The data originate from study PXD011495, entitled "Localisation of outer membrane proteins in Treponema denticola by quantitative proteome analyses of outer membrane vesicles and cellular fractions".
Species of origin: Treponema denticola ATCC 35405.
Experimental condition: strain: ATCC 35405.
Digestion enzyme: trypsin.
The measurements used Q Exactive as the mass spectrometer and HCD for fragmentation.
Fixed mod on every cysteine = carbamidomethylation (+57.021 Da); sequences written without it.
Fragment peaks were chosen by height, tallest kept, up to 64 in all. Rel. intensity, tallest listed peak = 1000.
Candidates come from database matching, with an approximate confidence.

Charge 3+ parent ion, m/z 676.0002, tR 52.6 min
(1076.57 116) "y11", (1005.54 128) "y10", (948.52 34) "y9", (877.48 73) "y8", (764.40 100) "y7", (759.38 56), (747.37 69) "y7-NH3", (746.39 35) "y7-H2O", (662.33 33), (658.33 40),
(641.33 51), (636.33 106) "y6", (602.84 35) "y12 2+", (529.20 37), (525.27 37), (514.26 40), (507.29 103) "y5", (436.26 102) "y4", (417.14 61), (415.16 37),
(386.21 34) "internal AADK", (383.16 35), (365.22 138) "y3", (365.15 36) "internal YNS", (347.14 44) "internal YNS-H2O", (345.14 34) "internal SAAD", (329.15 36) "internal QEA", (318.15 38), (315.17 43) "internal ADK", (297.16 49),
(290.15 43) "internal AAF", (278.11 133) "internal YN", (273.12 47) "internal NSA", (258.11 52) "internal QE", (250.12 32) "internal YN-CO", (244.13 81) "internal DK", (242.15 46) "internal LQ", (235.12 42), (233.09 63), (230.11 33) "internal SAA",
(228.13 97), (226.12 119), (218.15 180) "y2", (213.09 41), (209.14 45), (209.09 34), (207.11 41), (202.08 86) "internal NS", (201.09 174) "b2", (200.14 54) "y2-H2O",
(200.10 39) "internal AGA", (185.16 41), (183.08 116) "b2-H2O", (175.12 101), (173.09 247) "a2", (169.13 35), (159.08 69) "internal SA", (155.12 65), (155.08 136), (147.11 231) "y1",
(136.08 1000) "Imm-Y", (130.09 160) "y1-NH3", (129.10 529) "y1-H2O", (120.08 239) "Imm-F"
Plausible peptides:
1. EAYNSAADKAGALQEAAFAK (0.99)
PTMs: none | Chemical formula: C88H136N24O31 | Monoisotopic mass: 2024.9803 Da | Mass error: -0.8 ppm | Cleavages seen: 13 of 19 | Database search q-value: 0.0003 | From protein: Uncharacterized protein (TDE_2293, Q73KC5) | Species: Treponema denticola | Observed mass: 2024.979 Da | Residues whose order the peaks leave open: E1-A2, Y3-D8